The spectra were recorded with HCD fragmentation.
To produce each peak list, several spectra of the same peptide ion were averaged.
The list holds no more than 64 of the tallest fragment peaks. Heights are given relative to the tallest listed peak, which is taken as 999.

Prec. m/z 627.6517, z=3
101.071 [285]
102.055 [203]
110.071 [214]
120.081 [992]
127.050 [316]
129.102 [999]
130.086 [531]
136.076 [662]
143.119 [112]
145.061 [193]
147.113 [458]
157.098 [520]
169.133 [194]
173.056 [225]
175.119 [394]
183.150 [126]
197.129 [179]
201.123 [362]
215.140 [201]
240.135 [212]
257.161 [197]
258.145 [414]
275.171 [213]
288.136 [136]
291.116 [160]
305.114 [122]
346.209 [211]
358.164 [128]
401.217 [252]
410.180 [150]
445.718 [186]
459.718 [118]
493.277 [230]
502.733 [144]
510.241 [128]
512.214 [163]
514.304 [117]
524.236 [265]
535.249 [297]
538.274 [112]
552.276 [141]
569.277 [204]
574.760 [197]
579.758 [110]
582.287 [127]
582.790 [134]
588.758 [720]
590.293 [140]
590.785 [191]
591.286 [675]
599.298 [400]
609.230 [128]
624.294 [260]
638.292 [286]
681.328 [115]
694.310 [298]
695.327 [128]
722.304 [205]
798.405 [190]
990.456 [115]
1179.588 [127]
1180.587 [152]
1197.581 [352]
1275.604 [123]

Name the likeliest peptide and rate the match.
GDLGVEIPVEEVIFAQK and a potassium ion in place of a proton (+37.956 Da), position not fixed by the fragments, firm

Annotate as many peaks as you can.
y1-H2O (129.102); imm. F (120.081); y1-NH3 (130.086); y1 (147.113); a3 (258.145); y10++ (599.298); imm. Q (101.071); y4 (493.277); b2 (173.056); y2 (275.171); y3 (346.209); imm. E (102.055); y2-H2O (257.161); a2 (145.061); y10-NH3++ (590.785); y14++ (798.405); y10-H2O 13C (1180.587); y10-H2O++ (590.293); y10-H2O (1179.588)

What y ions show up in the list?
y1, y2, y3, y4, y10 and y14.

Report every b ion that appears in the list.
b2.